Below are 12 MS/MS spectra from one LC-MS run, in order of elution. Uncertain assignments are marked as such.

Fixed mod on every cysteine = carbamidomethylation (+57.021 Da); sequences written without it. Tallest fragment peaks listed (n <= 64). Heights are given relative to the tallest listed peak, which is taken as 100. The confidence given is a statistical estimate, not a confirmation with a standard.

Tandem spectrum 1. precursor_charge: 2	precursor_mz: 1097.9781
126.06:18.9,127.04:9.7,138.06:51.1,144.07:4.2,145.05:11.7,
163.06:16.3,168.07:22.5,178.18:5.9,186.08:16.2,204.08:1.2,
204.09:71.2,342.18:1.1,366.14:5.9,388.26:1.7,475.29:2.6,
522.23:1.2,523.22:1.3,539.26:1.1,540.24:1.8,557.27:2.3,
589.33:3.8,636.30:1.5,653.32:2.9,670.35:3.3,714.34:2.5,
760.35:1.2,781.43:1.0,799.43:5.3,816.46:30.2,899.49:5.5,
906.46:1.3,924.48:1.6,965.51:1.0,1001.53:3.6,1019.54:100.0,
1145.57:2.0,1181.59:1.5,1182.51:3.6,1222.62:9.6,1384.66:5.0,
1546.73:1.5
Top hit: LNNSQIK carrying about 1378 Da of N-glycan of unsettled composition 90%
Peak labels: 138.06 is HexNAc fragment | 144.07 is HexNAc fragment | 168.07 is HexNAc-2H2O | 186.08 is HexNAc-H2O | 204.09 is HexNAc | 342.18 is b3 | 366.14 is HexHexNAc | 388.26 is y3 | 475.29 is y4 | 539.26 is b5-H2O | 540.24 is b5-NH3 | 557.27 is b5 | 589.33 is y5 | 653.32 is b6-NH3 | 670.35 is b6 | 816.46 is Y0 | 1019.54 is Y1 | 1222.62 is Y2 | 1384.66 is Y3 | 1546.73 is Y4

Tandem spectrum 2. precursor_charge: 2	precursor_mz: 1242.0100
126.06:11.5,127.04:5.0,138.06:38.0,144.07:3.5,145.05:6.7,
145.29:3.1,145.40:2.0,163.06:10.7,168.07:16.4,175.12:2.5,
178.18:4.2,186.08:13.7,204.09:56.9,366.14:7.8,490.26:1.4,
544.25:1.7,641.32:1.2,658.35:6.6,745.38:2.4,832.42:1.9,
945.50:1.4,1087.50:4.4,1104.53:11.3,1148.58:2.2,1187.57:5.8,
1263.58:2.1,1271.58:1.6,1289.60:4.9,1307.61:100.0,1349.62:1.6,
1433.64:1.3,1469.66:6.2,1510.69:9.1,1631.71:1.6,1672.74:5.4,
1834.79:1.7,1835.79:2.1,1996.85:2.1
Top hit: TGN[Glycan:HexNAc2Hex6]SSPASVER 90%
Elemental formula: C95H159N17O59
Explained intensity: 78%
Backbone bonds with an ion: 5 of 10
Peak labels: 138.06 is HexNAc fragment | 144.07 is HexNAc fragment | 168.07 is HexNAc-2H2O | 175.12 is y1 | 186.08 is HexNAc-H2O | 204.09 is HexNAc | 366.14 is HexHexNAc | 490.26 is y4 | 641.32 is y6-NH3 | 658.35 is y6 | 745.38 is y7 | 832.42 is y8 | 1104.53 is Y0 | 1307.61 is Y1 | 1510.69 is Y2 | 1672.74 is Y3 | 1834.79 is Y4 | 1835.79 is Y4 isotope | 1996.85 is Y5

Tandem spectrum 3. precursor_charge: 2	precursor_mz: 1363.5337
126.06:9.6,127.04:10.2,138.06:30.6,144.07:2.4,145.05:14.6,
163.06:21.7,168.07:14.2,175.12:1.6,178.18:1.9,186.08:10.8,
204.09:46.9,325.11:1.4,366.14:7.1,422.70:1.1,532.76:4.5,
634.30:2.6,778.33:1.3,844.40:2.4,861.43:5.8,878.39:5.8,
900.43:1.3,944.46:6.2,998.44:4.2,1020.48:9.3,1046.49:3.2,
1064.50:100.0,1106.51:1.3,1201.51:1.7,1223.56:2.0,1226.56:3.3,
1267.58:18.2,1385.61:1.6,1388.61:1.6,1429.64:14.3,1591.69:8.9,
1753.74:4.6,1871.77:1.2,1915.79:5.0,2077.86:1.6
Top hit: unknown

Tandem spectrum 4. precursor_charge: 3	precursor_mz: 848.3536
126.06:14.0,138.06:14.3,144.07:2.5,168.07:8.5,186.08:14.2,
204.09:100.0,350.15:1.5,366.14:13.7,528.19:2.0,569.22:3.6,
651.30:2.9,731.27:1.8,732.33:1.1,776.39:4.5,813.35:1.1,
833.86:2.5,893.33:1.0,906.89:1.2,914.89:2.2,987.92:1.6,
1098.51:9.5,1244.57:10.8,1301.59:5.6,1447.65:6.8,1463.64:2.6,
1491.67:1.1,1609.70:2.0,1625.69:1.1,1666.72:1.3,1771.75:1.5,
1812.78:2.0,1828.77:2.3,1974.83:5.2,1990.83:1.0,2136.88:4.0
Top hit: none found

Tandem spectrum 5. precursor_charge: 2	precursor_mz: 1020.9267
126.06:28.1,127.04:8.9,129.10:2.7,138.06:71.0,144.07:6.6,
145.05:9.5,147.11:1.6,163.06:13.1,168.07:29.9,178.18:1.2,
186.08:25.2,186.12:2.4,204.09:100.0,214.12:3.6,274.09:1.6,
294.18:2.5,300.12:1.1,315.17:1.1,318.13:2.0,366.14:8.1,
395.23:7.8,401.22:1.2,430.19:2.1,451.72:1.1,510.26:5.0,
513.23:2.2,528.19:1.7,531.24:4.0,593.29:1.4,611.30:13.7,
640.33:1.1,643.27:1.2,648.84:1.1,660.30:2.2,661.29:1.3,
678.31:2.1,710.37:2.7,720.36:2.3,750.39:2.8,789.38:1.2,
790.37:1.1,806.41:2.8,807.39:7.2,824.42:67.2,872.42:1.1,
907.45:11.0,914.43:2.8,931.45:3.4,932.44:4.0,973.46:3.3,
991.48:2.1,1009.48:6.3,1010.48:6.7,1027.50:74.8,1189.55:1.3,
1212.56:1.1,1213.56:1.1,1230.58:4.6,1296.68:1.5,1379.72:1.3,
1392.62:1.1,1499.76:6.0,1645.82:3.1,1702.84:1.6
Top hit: N[Glycan:HexNAc2Hex5]VTDTFK 90%
Elemental formula: C82H133N11O48
Explained intensity: 76%
Backbone bonds with an ion: 6 of 6
Peak labels: 129.10 is y1-H2O | 138.06 is HexNAc fragment | 144.07 is HexNAc fragment | 147.11 is y1 | 168.07 is HexNAc-2H2O | 186.08 is HexNAc-H2O | 186.12 is a2 | 204.09 is HexNAc | 214.12 is b2 | 294.18 is y2 | 300.12 is internal-TDT-H2O | 315.17 is b3 | 318.13 is internal-TDT | 366.14 is HexHexNAc | 395.23 is y3 | 430.19 is b4 | 510.26 is y4 | 513.23 is b5-H2O | 528.19 is Hex2HexNAc | 531.24 is b5 | 593.29 is y5-H2O | 611.30 is y5 | 660.30 is b6-H2O | 678.31 is b6 | 710.37 is y6 | 824.42 is Y0 | 1027.50 is Y1 | 1230.58 is Y2 | 1392.62 is Y3

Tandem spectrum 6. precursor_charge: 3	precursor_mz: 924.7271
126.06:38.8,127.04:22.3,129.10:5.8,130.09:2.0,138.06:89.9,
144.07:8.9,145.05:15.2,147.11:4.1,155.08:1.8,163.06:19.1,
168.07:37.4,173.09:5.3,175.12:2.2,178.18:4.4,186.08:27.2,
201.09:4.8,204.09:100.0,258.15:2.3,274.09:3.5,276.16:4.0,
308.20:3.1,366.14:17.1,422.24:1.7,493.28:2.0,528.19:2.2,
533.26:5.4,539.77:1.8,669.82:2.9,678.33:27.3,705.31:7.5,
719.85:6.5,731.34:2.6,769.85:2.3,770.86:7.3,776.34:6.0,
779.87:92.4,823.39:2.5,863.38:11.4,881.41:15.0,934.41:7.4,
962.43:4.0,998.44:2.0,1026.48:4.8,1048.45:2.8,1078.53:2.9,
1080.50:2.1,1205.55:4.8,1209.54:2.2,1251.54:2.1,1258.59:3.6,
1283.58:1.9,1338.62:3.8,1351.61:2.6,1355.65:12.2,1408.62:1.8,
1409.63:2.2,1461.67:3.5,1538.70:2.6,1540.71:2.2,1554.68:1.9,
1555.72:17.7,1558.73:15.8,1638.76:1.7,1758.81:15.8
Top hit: AEPPLNASAGDQEEK with an N-glycan of about 1216 Da, composition not settled 90%
Peak labels: 129.10 is y1-H2O | 130.09 is y1-NH3 | 138.06 is HexNAc fragment | 144.07 is HexNAc fragment | 147.11 is y1 | 168.07 is HexNAc-2H2O | 173.09 is a2 | 186.08 is HexNAc-H2O | 201.09 is b2 | 204.09 is HexNAc | 258.15 is y2-H2O | 276.16 is y2 | 308.20 is internal-PPL | 366.14 is HexHexNAc | 422.24 is internal-PPLN | 493.28 is internal-PPLNA | 528.19 is Hex2HexNAc | 533.26 is y4 | 669.82 is y13-NH3^2 | 678.33 is y13^2 | 705.31 is y6 | 776.34 is y7 | 863.38 is y8 | 934.41 is y9 | 1048.45 is y10 | 1258.59 is y12 | 1338.62 is y13-NH3 | 1355.65 is y13 | 1409.63 is b14 | 1555.72 is Y0 | 1758.81 is Y1

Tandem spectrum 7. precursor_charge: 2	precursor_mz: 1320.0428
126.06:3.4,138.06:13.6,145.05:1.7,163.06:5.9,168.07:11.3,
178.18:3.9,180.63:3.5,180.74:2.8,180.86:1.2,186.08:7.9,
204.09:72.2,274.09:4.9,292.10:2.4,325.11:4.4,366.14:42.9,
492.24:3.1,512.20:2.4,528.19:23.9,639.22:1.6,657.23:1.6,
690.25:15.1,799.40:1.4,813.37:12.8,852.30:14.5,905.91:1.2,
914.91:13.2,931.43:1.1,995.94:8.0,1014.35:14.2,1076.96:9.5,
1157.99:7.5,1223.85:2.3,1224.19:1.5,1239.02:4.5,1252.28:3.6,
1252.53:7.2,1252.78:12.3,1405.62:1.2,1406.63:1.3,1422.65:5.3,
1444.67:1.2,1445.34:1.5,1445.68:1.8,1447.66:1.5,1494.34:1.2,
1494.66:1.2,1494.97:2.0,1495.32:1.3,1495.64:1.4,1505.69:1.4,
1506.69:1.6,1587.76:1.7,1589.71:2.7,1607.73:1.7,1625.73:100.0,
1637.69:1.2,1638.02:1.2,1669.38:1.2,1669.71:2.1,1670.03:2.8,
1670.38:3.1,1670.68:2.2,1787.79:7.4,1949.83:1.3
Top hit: none found

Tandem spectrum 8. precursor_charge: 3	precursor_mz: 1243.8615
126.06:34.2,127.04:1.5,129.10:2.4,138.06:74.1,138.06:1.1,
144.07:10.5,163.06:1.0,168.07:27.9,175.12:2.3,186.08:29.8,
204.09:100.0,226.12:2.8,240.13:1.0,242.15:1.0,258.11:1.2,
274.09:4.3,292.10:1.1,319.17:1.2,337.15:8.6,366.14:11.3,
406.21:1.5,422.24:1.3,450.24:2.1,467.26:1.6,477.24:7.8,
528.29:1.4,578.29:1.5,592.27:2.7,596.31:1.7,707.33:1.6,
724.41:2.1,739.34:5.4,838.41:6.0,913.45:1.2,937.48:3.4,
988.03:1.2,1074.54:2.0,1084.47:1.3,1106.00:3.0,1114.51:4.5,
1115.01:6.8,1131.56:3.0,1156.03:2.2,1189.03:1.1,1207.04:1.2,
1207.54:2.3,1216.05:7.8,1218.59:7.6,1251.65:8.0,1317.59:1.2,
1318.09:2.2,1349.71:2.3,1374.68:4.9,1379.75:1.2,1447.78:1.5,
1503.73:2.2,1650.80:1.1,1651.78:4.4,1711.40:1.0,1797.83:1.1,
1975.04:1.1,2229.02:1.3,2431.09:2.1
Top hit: AMNSSSFEGVSGHVVFDASGSR, glycosylated (about 1502 Da of glycan, composition uncertain) 90%
Peak labels: 138.06 is HexNAc fragment | 144.07 is HexNAc fragment | 168.07 is HexNAc-2H2O | 175.12 is y1 | 186.08 is HexNAc-H2O | 204.09 is HexNAc | 319.17 is y3 | 366.14 is HexHexNAc | 406.21 is y4 | 477.24 is y5 | 592.27 is y6 | 739.34 is y7 | 838.41 is y8 | 937.48 is y9 | 1074.54 is y10 | 1131.56 is y11 | 1216.05 is Y1^2 | 1218.59 is y12 | 1317.59 is Y2^2 | 1318.09 is Y2^2 isotope | 1374.68 is y14 | 1503.73 is y15 | 1650.80 is y16 | 2431.09 is Y1

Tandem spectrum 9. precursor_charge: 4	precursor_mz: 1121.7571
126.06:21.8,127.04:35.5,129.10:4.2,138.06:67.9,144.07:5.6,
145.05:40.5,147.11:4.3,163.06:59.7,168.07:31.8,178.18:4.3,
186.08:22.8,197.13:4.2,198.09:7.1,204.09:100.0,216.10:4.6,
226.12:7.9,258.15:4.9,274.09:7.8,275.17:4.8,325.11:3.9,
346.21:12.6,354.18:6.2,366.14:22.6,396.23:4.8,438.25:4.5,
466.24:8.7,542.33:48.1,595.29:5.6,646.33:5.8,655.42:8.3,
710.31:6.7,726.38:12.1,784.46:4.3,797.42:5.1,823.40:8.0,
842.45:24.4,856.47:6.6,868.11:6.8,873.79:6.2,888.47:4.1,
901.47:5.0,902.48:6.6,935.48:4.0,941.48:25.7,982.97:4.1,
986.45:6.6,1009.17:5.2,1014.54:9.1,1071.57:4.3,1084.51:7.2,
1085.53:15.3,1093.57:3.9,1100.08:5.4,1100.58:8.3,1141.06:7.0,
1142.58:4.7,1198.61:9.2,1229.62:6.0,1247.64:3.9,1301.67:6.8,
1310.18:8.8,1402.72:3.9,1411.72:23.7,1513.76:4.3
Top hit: GSALHEDIYVLHDN[Glycan:HexNAc2Hex9]GTLEIPVAQK 90%
Elemental formula: C186H299N33O93
Explained intensity: 59%
Backbone bonds with an ion: 14 of 23
Peak labels: 129.10 is y1-H2O | 138.06 is HexNAc fragment | 144.07 is HexNAc fragment | 147.11 is y1 | 168.07 is HexNAc-2H2O | 186.08 is HexNAc-H2O | 197.13 is internal-PV | 198.09 is b3-H2O | 204.09 is HexNAc | 216.10 is b3 | 258.15 is y2-NH3 | 275.17 is y2 | 346.21 is y3 | 366.14 is HexHexNAc | 396.23 is internal-PVAQ | 438.25 is a5 | 466.24 is b5 | 542.33 is y5 | 595.29 is b6 | 655.42 is y6 | 710.31 is b7 | 784.46 is y7 | 823.40 is b8 | 873.79 is Y0^3 | 941.48 is Y1^3 | 982.97 is b18^2 | 986.45 is b9 | 1009.17 is Y2^3 | 1085.53 is b10 | 1198.61 is b11 | 1310.18 is Y0^2 | 1411.72 is Y1^2

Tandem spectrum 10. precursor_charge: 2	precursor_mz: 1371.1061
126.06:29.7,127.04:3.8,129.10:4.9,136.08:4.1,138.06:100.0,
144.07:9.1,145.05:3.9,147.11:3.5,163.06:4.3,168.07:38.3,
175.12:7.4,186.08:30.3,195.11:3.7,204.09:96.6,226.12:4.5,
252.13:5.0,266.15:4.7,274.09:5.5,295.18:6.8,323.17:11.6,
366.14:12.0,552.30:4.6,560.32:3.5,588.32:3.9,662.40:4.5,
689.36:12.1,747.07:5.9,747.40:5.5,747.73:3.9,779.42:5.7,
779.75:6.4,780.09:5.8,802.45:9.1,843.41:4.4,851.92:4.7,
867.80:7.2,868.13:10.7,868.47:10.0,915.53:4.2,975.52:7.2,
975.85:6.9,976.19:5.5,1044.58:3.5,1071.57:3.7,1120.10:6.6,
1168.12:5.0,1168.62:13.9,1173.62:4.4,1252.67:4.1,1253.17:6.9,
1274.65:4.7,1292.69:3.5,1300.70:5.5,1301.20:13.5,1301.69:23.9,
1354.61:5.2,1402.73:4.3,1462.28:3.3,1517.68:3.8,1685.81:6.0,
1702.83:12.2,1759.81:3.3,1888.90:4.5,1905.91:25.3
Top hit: DNATQEEILHYLEK plus an N-glycan near 1038 Da; its composition is open 90%
Peak labels: 129.10 is y1-H2O | 136.08 is imm(Y) | 138.06 is HexNAc fragment | 144.07 is HexNAc fragment | 147.11 is y1 | 168.07 is HexNAc-2H2O | 186.08 is HexNAc-H2O | 204.09 is HexNAc | 366.14 is HexHexNAc | 552.30 is y4 | 689.36 is y5 | 802.45 is y6 | 851.92 is Y0^2 | 915.53 is y7 | 1044.58 is y8 | 1173.62 is y9 | 1402.73 is y11 | 1702.83 is Y0 | 1905.91 is Y1

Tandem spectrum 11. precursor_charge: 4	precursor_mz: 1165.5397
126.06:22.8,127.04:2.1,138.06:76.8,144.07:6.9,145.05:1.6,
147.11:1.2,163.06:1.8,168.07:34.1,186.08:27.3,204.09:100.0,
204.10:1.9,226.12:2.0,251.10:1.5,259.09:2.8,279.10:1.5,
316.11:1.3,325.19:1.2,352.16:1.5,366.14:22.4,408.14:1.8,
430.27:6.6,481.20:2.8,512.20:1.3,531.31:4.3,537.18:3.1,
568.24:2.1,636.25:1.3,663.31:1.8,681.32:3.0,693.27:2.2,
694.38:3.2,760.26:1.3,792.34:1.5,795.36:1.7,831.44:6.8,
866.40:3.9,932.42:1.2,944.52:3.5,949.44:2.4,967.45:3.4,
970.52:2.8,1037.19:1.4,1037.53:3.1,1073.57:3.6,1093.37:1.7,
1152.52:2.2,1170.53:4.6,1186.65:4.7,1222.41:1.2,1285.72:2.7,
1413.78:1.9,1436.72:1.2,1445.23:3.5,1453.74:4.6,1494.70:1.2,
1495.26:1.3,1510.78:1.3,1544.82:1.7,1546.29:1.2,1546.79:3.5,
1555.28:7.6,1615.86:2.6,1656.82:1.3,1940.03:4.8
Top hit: VDHESLNATPQVAMQVLEIHYTPSVK carrying about 1753 Da of N-glycan of unsettled composition 90%
Peak labels: 138.06 is HexNAc fragment | 144.07 is HexNAc fragment | 147.11 is y1 | 168.07 is HexNAc-2H2O | 186.08 is HexNAc-H2O | 204.09 is HexNAc | 226.12 is internal-PQ | 325.19 is internal-PQV | 352.16 is b3 | 366.14 is HexHexNAc | 430.27 is y4 | 481.20 is b4 | 512.20 is HexHexNAcFuc | 531.31 is y5 | 568.24 is b5 | 663.31 is b6-H2O | 681.32 is b6 | 694.38 is y6 | 795.36 is b7 | 831.44 is y7 | 866.40 is b8 | 944.52 is y8 | 949.44 is b9-H2O | 967.45 is b9 | 970.52 is y17^2 | 1037.19 is Y1^3 | 1037.53 is Y1^3 isotope | 1073.57 is y9 | 1186.65 is y10 | 1285.72 is y11 | 1413.78 is y12 | 1453.74 is Y0^2 | 1544.82 is y13 | 1555.28 is Y1^2 | 1615.86 is y14 | 1656.82 is Y2^2 | 1940.03 is y17

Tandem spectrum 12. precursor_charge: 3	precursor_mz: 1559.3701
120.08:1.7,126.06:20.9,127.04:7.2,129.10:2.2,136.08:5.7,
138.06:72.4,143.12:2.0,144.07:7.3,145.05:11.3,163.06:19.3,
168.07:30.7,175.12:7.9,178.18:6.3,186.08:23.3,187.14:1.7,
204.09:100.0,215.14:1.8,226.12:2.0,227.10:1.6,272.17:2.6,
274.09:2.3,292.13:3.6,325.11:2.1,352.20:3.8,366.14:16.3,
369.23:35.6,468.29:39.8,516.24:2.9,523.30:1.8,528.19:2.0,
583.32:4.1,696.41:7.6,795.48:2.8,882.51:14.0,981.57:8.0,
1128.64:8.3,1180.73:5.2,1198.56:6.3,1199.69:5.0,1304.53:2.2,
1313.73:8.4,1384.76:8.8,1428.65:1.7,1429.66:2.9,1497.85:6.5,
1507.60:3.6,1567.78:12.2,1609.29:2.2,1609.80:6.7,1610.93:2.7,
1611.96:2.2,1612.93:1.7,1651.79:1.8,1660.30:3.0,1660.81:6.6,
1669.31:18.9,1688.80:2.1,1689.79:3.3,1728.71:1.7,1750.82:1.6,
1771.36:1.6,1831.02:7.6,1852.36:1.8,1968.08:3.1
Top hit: AVYQCN[Glycan:HexNAc2Hex7]TSNEHGYLLANAFVSVLDVPPR picked at isotope +1 90%
Elemental formula: C197H308N40O88S
Explained intensity: 78%
Backbone bonds with an ion: 17 of 27
Peak labels: 120.08 is imm(F) | 136.08 is imm(Y) | 138.06 is HexNAc fragment | 143.12 is a2 | 144.07 is HexNAc fragment | 168.07 is HexNAc-2H2O | 175.12 is y1 | 186.08 is HexNAc-H2O | 204.09 is HexNAc | 272.17 is y2 | 292.13 is internal-YQ | 352.20 is y3-NH3 | 366.14 is HexHexNAc | 369.23 is y3 | 468.29 is y4 | 528.19 is Hex2HexNAc | 583.32 is y5 | 696.41 is y6 | 795.48 is y7 | 882.51 is y8 | 981.57 is y9 | 1128.64 is y10 | 1199.69 is y11 | 1304.53 is b11 | 1313.73 is y12 | 1384.76 is y13 | 1497.85 is y14 | 1507.60 is b13-NH3 | 1567.78 is Y0^2 | 1610.93 is y15 | 1669.31 is Y1^2 | 1831.02 is y17 | 1968.08 is y18

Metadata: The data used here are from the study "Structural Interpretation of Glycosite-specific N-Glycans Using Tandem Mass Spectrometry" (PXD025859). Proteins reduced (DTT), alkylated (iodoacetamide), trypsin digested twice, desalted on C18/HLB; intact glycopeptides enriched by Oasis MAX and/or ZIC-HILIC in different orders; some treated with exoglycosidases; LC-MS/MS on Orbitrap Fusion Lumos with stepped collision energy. Conditions of this sample: organism: Mus musculus; material: brain; treatment: untreated; extract: MAX glycopeptide enrichment. Digestion was done with trypsin. Which instrument and fragmentation? Orbitrap Fusion Lumos and HCD.